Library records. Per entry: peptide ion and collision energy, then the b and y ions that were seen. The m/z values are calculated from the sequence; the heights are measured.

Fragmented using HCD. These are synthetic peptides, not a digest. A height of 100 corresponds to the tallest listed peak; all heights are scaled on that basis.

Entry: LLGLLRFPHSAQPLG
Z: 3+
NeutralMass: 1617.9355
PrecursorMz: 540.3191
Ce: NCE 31
mz_values: [189.123, 227.175, 284.197, 286.176, 397.281, 524.327, 567.843, 603.361, 666.466, 667.391, 668.380, 696.891, 715.917, 813.535, 1047.646]
intensity_values: [1, 7, 2, 7, 1, 5, 7, 19, 2, 100, 25, 2, 1, 3, 2]
label: ["y2", "b2", "b3", "y3", "b4", "b9^2", "b10^2", "b11^2", "b6", "b12^2", "y12^2", "y13^2", "b13^2", "b7", "b9"]

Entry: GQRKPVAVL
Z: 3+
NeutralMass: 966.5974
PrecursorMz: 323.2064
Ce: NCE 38
mz_values: [132.102, 186.087, 342.188, 470.283, 567.336, 666.405, 737.442]
intensity_values: [100, 19, 60, 73, 13, 15, 7]
label: ["y1", "b2", "b3", "b4", "b5", "b6", "b7"]

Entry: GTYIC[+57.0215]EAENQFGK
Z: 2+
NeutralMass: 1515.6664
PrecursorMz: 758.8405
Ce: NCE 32
mz_values: [147.113, 159.076, 204.134, 322.140, 351.203, 435.224, 479.261, 541.732, 593.304, 595.254, 598.274, 679.806, 722.347, 724.297, 793.384, 795.334, 922.427, 924.377, 1082.457, 1166.478, 1195.541, 1358.604]
intensity_values: [6, 5, 27, 43, 31, 9, 12, 11, 28, 1, 3, 1, 23, 1, 48, 1, 43, 1, 100, 1, 24, 3]
label: ["y1", "b2", "y2", "b3", "y3", "b4", "y4", "y9^2", "y5", "b5", "y10^2", "y11^2", "y6", "b6", "y7", "b7", "y8", "b8", "y9", "b10", "y10", "y11"]

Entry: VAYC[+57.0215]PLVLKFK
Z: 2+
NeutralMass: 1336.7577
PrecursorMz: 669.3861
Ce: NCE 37
mz_values: [147.113, 171.113, 294.181, 334.176, 422.276, 422.786, 494.207, 502.802, 535.360, 584.333, 591.260, 619.852, 634.429, 704.344, 747.513, 844.565, 1004.596, 1167.659, 1238.697]
intensity_values: [17, 50, 49, 24, 37, 9, 3, 12, 42, 3, 1, 1, 26, 4, 13, 100, 22, 8, 5]
label: ["y1", "b2", "y2", "b3", "y3", "y7^2", "b4", "y8^2", "y4", "y9^2", "b5", "y10^2", "y5", "b6", "y6", "y7", "y8", "y9", "y10"]

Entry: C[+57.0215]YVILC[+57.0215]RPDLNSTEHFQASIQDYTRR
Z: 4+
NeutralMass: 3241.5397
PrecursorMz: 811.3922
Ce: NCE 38
mz_values: [175.119, 298.169, 324.101, 423.170, 595.331, 692.852, 710.358, 761.381, 861.403, 903.105, 919.943, 940.800, 973.823, 1033.506, 1324.615]
intensity_values: [100, 13, 71, 37, 25, 16, 13, 23, 9, 12, 9, 18, 22, 18, 14]
label: ["y1", "y4^2", "b2", "b3", "y4", "y11^2", "y5", "y12^2", "b14^2", "y22^3", "y15^2", "y23^3", "y24^3", "y17^2", "b22^2"]

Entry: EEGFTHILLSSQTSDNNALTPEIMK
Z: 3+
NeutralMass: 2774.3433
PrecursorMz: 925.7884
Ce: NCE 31
mz_values: [147.113, 259.092, 278.153, 391.237, 520.280, 520.774, 617.333, 701.289, 718.380, 814.373, 831.464, 880.410, 902.502, 927.457, 972.950, 1016.544, 1040.541, 1127.573, 1130.587, 1214.605, 1245.614, 1332.646, 1342.664, 1433.694]
intensity_values: [9, 4, 22, 15, 4, 3, 100, 20, 47, 26, 30, 3, 21, 30, 4, 11, 21, 8, 6, 4, 8, 8, 5, 5]
label: ["y1", "b2", "y2", "y3", "y4", "b9^2", "y5", "b6", "y6", "b7", "y7", "b16^2", "y8", "b8", "b18^2", "y9", "b9", "b10", "y10", "b11", "y11", "y12", "b12", "y13"]